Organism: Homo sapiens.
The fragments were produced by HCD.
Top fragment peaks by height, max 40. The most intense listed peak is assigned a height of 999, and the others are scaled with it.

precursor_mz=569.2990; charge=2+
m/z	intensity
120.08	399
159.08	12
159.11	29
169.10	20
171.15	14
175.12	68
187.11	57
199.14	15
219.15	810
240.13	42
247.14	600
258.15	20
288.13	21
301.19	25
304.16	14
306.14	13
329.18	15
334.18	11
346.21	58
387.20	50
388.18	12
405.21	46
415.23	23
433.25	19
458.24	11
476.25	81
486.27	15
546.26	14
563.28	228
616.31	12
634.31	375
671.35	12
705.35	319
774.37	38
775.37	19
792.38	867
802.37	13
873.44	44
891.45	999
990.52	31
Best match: FVVSAASATER (prob. 99%)
Modified residues: none; Calculated mass: 1136.5826 Da; Intensity explained: 97%; Protein: Pleckstrin homology domain-containing family F member 1 (PLEKHF1, Q96S99); Observed mass: 1136.583 Da
Annotation:
m/z 175.12: y1
m/z 304.16: y2
m/z 405.21: y3
m/z 476.25: y4
m/z 563.28: y5
m/z 634.31: y6
m/z 705.35: y7
m/z 792.38: y8
m/z 891.45: y9
m/z 990.52: y10
m/z 247.14: b2
m/z 346.21: b3
m/z 433.25: b4
m/z 388.18: y3-17
m/z 458.24: y4-18
m/z 616.31: y6-18
m/z 774.37: y8-18
m/z 873.44: y9-18
m/z 415.23: b4-18
m/z 486.27: b5-18
m/z 219.15: a2
m/z 159.08: internal SA
m/z 159.11: internal VS-28
m/z 169.10: internal VS-18
m/z 171.15: internal VV-28
m/z 187.11: internal VS
m/z 199.14: internal VV
m/z 240.13: internal VSA-18
m/z 258.15: internal VSA
m/z 329.18: internal VSAA
m/z 120.08: immonium F